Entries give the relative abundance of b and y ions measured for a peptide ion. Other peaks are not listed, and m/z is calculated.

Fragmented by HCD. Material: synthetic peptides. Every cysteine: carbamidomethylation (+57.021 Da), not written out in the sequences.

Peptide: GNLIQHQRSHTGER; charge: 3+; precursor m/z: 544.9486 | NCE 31
172.0717 25 b2
175.1190 17 y1
285.1557 32 b3
398.2398 7 b4
462.2307 5 y4
485.7443 15 y8++
554.2737 39 y9++
618.3030 100 y10++
674.8451 72 y11++
729.8635 8 b13++
731.3871 37 y12++

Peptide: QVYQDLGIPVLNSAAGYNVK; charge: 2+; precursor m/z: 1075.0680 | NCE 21
147.1128 1 y1
228.1343 3 b2
246.1812 1 y2
360.2242 4 y3
391.1976 3 b3
519.2562 3 b4
523.2875 1 y4
580.3090 5 y5
616.8353 1 y12++
634.2831 4 b5
651.3461 4 y6
722.3832 2 y7
747.3672 9 b6
804.3887 10 b7
809.4152 3 y8
879.9729 1 y17++
917.4727 46 b8
923.4581 5 y9
961.5045 6 y18++
1036.5422 7 y10
1113.5939 2 b10
1135.6106 1 y11
1226.6780 2 b11
1232.6633 100 y12
1340.7208 1 b12
1345.7474 5 y13
1402.7689 14 y14
1498.7900 1 b14
1515.8529 3 y15
1569.8271 2 b15
1630.8799 3 y16
1758.9385 1 y17
1789.9119 1 b17
1922.0018 1 y18

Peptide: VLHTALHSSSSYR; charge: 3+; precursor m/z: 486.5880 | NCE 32
175.1190 15 y1
213.1598 9 b2
338.1823 2 y2
350.2187 16 b3
386.7269 7 b7++
412.1883 31 y7++
425.2143 6 y3
430.2429 2 b8++
468.7303 9 y8++
504.2489 6 y9++
512.2463 20 y4
517.2749 20 b10++
522.3035 9 b5
554.7727 43 y10++
599.2784 45 y5
623.3022 38 y11++
635.3875 12 b6
679.8442 5 y12++
686.3104 100 y6
823.3693 26 y7
936.4534 11 y8
1007.4905 19 y9
1108.5382 11 y10

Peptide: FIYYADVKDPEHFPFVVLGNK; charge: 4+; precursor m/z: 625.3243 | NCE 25
147.1128 3 y1
261.1557 20 y2
261.1598 20 b2
318.1772 3 y3
424.2231 2 b3
431.2613 2 y4
437.2633 10 y8++
510.7975 3 y9++
575.9823 9 y15+++
579.3269 3 y10++
638.0036 3 y17+++
692.3581 27 y18+++
692.3746 27 y12++
739.8512 4 b12++
746.7125 100 y19+++
746.7139 100 b19+++
784.4072 10 y20+++
784.7281 14 b20+++
813.9355 5 y14++
873.5193 19 y8
956.5018 8 y17++
1020.5877 3 y9